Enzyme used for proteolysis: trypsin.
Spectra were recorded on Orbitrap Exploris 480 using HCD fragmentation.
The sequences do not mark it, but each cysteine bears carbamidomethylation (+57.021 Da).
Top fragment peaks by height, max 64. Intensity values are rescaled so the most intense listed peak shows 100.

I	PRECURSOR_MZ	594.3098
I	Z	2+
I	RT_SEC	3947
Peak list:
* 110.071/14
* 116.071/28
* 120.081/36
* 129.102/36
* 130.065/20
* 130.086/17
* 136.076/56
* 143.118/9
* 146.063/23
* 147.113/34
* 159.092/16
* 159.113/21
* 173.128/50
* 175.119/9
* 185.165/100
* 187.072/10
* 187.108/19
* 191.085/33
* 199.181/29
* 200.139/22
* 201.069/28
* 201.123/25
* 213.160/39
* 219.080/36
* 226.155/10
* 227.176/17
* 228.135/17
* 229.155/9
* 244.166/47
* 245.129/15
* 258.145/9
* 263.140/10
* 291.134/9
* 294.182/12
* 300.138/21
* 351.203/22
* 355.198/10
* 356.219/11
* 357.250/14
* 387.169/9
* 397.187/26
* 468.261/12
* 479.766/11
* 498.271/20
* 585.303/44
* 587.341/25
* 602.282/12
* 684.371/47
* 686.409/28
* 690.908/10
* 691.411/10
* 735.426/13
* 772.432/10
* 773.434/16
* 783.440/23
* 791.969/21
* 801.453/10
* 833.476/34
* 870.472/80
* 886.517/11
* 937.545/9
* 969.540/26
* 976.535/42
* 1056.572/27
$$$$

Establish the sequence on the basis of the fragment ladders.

The 2+ precursor at m/z 594.3098 corresponds to a neutral mass of 1186.605 Da.

y series | from C-terminus | start H2O + H+ (19.018):
y1 147.113: +128.095 = K
y2 294.182: +147.069 = F
y3 351.203: +57.021 = G
y4 498.271: +147.068 = F
y5 585.303: +87.032 = S
y6 684.371: +99.068 = V
y7 783.440: +99.069 = V
y8 870.472: +87.032 = S
y9 969.540: +99.068 = V
y10 1056.572: +87.032 = S
Remainder from the last y ion to MH+: 131.04 = M

The matching sequence is MSVSVVSFGFK, which has a calculated mass of 1186.606 Da.

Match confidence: very strong, 99%
Peak identities:
ion	m/z
y1 +K	147.11
y2 +F	294.18
y3 +G	351.20
y4 +F	498.27
y5 +S	585.30
y6 +V	684.37
y7 +V	783.44
y8 +S	870.47
y9 +V	969.54
y10 +S	1056.57
b2 +MS	219.08
y1-H2O	129.10
y1-NH3	130.09
b2-H2O	201.07
b3-H2O	300.14
b4-H2O	387.17
a2	191.09
F immonium	120.08